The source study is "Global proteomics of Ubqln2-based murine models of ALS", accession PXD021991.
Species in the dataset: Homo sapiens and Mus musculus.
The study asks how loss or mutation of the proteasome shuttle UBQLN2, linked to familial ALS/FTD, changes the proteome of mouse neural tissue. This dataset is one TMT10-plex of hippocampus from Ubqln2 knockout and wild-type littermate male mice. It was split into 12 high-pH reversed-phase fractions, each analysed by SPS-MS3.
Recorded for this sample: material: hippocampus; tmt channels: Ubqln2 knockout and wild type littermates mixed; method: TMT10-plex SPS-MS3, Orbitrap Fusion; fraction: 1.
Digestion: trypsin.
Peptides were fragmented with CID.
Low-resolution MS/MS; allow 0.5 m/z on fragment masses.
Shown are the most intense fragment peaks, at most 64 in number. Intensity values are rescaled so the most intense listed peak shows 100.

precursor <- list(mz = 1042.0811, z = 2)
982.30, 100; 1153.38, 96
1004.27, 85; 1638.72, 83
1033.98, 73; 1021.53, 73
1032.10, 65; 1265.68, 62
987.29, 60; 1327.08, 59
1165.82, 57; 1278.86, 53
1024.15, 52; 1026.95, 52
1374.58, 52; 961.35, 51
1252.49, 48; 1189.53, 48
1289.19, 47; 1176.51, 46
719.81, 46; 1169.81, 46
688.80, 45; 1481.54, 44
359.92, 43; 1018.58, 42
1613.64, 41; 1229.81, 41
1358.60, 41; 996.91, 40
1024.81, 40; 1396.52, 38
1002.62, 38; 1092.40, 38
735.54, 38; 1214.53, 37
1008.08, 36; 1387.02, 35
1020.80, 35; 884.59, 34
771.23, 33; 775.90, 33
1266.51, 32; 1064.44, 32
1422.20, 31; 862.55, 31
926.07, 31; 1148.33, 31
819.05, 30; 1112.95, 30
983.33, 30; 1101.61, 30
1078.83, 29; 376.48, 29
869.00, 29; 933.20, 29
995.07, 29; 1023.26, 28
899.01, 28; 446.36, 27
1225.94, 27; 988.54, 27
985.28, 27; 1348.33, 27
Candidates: {"(tmt)-TDLEMYVAVLNTQK(tmt)": "90%"}
Modifications: a TMT 6/10/11-plex tag on the N-terminus and a TMT 6/10/11-plex tag on K14
Precursor error: +1.9 ppm
Bonds covered: 5 of 13
Measured neutral mass: 2082.148 Da
Labelled peaks:
| m/z | ion |
|---|---|
| 376.48 | y1 |
| 719.81 | y4 |
| 1002.62 | y7 |
| 446.36 | b2 |
| 688.80 | b4 |